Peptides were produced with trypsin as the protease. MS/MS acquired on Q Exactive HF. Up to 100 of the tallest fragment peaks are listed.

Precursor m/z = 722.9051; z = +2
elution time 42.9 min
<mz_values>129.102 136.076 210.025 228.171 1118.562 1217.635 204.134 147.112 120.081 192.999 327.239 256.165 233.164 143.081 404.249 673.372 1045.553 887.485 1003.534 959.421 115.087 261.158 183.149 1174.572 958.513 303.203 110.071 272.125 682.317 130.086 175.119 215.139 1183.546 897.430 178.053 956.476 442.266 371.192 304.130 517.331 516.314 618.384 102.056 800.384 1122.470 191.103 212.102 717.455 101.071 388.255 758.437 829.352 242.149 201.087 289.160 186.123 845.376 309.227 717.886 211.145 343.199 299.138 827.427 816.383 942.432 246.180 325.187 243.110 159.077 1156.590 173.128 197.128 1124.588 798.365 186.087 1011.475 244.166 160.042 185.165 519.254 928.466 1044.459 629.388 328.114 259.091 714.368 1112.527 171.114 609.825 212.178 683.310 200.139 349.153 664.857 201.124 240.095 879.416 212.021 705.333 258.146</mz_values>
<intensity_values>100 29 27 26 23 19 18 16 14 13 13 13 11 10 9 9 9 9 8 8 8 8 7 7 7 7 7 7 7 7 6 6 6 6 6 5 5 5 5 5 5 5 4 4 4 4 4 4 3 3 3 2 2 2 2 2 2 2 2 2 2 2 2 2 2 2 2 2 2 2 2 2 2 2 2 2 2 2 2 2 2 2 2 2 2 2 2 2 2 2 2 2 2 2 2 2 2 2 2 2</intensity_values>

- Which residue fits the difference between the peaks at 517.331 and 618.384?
  A gap of 101.053 fits threonine (T), residue mass 101.048.

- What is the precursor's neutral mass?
  With 1.00728 as the proton mass, (m/z − 1.00728) × 2 = 1443.796 Da.

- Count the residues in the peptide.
  It has 14 residues.

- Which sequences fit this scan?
  VKVN[+0.9840]GNDVTLTVGK (confident)

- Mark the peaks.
  129.102 (y1-H2O) | 130.086 (y1-NH3) | 147.112 (y1) | 186.123 (y2-H2O) | 204.134 (y2) | 211.145 (b2-NH3) | 228.171 (b2) | 258.146 (internal TVG) | 272.125 (internal VN[+0.9840]G) | 303.203 (y3) | 309.227 (b3-H2O) | 327.239 (b3) | 343.199 (internal KVN[+0.9840]) | 404.249 (y4) | 442.266 (b4) | 517.331 (y5) | 618.384 (y6) | 664.857 (y13-NH3^2) | 673.372 (y13^2) | 717.455 (y7) | 827.427 (b8) | 928.466 (b9) | 1003.534 (y10) | 1118.562 (y11) | 1124.588 (b11-H2O) | 1217.635 (y12)